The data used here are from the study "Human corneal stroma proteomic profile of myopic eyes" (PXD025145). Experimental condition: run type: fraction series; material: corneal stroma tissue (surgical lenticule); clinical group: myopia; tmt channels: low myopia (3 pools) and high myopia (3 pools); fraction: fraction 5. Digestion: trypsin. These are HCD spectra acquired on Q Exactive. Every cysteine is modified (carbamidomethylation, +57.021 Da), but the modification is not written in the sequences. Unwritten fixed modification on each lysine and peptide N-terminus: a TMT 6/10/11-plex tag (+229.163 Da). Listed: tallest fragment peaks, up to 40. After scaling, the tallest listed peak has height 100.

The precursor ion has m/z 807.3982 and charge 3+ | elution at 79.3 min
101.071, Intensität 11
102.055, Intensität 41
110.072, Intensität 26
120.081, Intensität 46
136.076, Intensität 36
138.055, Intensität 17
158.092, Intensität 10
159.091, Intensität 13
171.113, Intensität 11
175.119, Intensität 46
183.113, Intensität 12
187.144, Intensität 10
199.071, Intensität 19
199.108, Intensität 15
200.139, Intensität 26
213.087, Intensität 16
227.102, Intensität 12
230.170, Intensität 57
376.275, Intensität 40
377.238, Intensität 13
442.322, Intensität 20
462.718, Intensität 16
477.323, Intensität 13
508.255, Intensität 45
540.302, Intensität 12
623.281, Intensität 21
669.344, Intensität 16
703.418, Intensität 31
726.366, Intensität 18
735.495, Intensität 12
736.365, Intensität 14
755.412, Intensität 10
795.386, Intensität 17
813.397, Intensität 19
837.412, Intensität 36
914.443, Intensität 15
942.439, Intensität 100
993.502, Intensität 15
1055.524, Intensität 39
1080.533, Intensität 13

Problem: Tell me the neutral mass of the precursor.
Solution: Subtract 1.00728 from the m/z and multiply the result by 3: 2419.173 Da.

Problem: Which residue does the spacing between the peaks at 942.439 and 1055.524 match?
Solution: The interval measures 113.085 and matches leucine or isoleucine (L/I), residue mass 113.084.

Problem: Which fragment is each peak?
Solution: 175.119 y1; 508.255 y4; 623.281 y5; 736.365 y6; 837.412 y7; 993.502 y9; 1080.533 y10; 377.238 b1; 540.302 b2; 669.344 b3; 726.366 b4; 813.397 b5; 942.439 b6; 1055.524 b7; 158.092 y1-17; 795.386 b5-18; 914.443 a6; 171.113 internal VA; 102.055 immonium E; 120.081 immonium F; 136.076 immonium Y; 230.170 cleaved tag

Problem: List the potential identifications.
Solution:
* FYEGSELVADSGVTIDTTMR (confidence 99%)